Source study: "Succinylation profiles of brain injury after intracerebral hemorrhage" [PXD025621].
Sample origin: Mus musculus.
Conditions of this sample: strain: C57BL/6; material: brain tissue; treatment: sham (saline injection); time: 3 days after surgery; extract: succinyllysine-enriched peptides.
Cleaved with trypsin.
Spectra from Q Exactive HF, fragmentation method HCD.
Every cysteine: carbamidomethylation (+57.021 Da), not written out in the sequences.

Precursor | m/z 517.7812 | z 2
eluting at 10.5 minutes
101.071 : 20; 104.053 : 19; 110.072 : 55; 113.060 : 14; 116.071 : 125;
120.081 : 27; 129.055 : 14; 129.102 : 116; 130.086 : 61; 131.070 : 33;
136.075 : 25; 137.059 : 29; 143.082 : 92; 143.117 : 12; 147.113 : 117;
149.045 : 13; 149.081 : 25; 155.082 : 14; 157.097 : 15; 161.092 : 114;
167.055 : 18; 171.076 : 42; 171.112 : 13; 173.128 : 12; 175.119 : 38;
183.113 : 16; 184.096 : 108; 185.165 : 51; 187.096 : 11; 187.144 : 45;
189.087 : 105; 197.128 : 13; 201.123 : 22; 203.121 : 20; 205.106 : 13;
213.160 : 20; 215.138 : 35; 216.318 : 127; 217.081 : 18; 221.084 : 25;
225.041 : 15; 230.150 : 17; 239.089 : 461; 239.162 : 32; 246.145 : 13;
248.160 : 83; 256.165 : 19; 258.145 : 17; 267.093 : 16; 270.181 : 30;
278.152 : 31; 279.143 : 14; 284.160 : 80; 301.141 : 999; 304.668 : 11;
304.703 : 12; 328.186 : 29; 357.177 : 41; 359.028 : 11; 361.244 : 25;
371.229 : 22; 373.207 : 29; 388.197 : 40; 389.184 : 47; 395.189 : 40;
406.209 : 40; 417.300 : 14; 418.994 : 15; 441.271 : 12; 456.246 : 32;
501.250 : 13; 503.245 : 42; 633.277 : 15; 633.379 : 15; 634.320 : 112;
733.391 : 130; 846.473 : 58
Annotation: 147.11 -> y1 +K, 278.15 -> y2 +M, 406.21 -> y3 +Q, 634.32 -> y4 +K(succ), 733.39 -> y5 +V, 846.47 -> y6 +I, 189.09 -> b2 +ST, 129.10 -> y1-H2O, 130.09 -> y1-NH3, 389.18 -> y3-NH3, 171.08 -> b2-H2O, 284.16 -> b3-H2O, 161.09 -> a2, 441.27 -> int. IVK(succ), 456.25 -> int. VK(succ)Q, 101.07 -> imm. Q, 104.05 -> imm. M
Best match: STIVK(succ)QMK (secure, 99%)
Formula: C44H79N11O15S; Explained intensity: 26%; Backbone bonds with an ion: 6 of 7; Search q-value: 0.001; Order not fixed by the main ion series: S1-T2